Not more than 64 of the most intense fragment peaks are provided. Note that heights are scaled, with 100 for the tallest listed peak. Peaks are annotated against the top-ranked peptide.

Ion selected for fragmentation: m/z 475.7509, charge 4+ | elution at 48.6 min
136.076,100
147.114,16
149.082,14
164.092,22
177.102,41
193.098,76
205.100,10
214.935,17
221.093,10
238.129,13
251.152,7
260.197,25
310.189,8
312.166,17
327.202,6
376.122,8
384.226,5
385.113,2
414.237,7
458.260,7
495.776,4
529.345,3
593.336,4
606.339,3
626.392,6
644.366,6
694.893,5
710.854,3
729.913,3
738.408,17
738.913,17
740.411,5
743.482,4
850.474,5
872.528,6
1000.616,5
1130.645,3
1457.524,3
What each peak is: 147.114 (y1 +K), 260.197 (y2 +I), 743.482 (y6), 872.528 (y7 +E), 1000.616 (y8 +K), 644.366 (y11²⁺ +SAE), 694.893 (y12²⁺ +T), 738.408 (y13²⁺ +S), 221.093 (b2 +GY), 193.098 (a2), 177.102 (GF-CO internal), 205.100 (GF internal), 136.076 (imm(Y)), 738.913 (y13²⁺+i)
Assignment: GYGFSTSAEKEIVRDIK (99%)
Error: +0.4 ppm
Backbone bonds with an ion: 9 of 16
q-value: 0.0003
From protein: Actin-1 (ACT1, Q8I4X0)
Protein positions: 198-214
Protein's organism: Plasmodium falciparum

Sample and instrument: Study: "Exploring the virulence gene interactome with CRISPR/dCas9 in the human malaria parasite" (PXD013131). Organism: Plasmodium falciparum 3D7. Conditions of this sample: strain: 3D7. Proteins were digested with trypsin. Instrument and fragmentation method: Q Exactive HF-X, HCD.